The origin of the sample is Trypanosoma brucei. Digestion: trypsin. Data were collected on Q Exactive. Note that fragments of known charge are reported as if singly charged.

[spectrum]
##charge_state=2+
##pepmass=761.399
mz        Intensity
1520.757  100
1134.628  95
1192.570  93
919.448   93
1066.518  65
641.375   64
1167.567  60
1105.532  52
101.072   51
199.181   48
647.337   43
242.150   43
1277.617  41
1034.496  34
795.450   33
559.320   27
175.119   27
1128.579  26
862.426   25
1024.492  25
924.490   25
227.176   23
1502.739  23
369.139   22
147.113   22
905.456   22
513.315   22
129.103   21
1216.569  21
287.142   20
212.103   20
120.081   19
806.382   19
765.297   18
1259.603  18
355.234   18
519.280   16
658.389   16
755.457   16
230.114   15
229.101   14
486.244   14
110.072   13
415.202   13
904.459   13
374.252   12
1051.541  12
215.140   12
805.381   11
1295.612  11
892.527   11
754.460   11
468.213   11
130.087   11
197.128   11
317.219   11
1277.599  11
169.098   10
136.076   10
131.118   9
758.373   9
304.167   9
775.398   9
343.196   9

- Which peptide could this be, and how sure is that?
  LLQTFGSQGASDAVK
Match probability: 99%

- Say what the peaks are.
  - imm. Q, 101.072
- imm. F, 120.081
- y1-H2O, 129.103
- y1-NH3, 130.087
- y1, 147.113
- a2, 199.181
- b2, 227.176
- y3, 317.219
- int LQT, 343.196
- b3, 355.234
- y5, 519.280
- y7, 647.337
- y8-NH3, 758.373
- y8, 775.398
- y9, 862.426
- y10, 919.448
- y11, 1066.518
- y12, 1167.567
- b13-NH3, 1259.603
- y13-H2O, 1277.617

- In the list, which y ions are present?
  y1, y3, y5, y7, y8, y9, y10, y11 and y12.

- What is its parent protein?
  Uncharacterized protein (Tb08.4A8.650, Q57UV8), residues 515 to 529.